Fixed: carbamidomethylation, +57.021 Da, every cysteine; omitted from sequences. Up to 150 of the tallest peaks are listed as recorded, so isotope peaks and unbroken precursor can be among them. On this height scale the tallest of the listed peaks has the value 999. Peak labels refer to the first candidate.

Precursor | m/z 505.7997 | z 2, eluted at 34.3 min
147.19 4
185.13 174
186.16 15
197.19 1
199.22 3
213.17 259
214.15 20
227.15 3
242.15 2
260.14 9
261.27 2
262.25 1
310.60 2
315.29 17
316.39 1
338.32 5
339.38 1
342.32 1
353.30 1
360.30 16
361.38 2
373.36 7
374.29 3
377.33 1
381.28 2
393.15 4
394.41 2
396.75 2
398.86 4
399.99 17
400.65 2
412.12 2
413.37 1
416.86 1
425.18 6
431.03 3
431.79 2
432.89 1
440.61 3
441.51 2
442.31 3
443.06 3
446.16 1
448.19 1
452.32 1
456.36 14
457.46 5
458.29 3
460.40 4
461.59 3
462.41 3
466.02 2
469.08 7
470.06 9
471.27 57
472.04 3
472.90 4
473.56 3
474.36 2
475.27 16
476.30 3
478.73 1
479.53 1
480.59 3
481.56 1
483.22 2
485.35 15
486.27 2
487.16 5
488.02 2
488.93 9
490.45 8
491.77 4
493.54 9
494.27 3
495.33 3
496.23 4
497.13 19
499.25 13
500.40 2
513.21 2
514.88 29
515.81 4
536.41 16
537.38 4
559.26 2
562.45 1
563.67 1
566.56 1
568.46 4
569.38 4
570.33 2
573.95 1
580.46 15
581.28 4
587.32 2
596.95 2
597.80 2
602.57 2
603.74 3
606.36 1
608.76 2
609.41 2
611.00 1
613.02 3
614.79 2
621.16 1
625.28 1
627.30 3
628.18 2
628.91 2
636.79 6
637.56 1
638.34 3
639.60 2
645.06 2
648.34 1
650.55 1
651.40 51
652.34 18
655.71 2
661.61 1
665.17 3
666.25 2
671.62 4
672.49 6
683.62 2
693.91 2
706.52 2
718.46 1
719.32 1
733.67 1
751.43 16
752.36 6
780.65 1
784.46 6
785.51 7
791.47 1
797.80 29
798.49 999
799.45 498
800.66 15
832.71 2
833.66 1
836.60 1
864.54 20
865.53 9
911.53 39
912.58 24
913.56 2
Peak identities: 185.13 (a2), 213.17 (b2), 651.40 (y5), 652.34 (y5 13C), 798.49 (y6), 799.45 (y6 13C), 864.54 (b7), 865.53 (b7 13C), 911.53 (y7), 912.58 (y7 13C)
Interpretation: VLFDYLLK
ID confidence: 99%
Other candidates: none found
Chemical formula: C51H79N9O12
Monoisotopic mass: 1009.5848 Da
Bonds covered: 4 of 7
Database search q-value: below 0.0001
Observed mass: 1009.585 Da

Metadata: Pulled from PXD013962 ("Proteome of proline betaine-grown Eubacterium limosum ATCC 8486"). Biological source: Eubacterium limosum. Sample details: strain: ATCC 8486; material: cells; medium: defined medium with 50 mM proline betaine; treatment: growth substrate proline betaine. Cleaved with trypsin. MS instrument: Orbitrap Fusion. Fragment m/z values are accurate only to about 0.5.